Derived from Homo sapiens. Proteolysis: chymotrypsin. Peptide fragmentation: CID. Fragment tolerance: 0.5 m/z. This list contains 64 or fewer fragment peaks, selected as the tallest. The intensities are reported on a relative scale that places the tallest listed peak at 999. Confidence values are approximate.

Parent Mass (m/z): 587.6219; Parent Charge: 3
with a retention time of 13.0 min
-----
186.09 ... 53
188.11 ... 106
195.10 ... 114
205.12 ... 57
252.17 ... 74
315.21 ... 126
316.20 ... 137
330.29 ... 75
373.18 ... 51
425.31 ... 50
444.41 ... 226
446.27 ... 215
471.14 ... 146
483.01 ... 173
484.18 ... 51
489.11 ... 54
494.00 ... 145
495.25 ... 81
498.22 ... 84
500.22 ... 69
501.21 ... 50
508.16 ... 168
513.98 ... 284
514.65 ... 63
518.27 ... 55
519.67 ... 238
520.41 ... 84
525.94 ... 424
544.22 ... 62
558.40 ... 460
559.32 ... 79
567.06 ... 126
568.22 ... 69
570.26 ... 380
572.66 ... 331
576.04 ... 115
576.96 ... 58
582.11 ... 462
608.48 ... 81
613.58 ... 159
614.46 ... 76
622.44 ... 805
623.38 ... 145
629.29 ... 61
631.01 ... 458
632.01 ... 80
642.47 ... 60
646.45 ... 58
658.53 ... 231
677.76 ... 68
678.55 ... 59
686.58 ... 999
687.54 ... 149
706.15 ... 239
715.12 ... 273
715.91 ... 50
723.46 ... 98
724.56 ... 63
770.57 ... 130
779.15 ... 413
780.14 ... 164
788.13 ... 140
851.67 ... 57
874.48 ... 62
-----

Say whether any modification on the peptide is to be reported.
Yes, the following: carbamidomethylation on C2.

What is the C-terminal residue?
Tryptophan, W.

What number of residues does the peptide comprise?
14 residues in total.

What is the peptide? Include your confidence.
RC[Carbamidomethyl]EGRVEVEQKGQW
Match confidence: 0.99

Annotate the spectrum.
686.58: b11++ | 622.44: b10++ | 558.40: b9++ | 779.15: b13++ | 715.12: b12++ | 658.53: y11++ | 444.41: b7++ | 446.27: b3 | 494.00: b8++ | 316.20: y2-NH3 | 315.21: y2-H2O | 330.29: b5++ | 252.17: b4++ | 500.22: y4-H2O | 874.48: y7 | 629.29: y5-NH3 | 646.45: y5 | 205.12: y1 | 518.27: y4 | 373.18: y3-NH3

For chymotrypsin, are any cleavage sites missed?
No missed cleavages.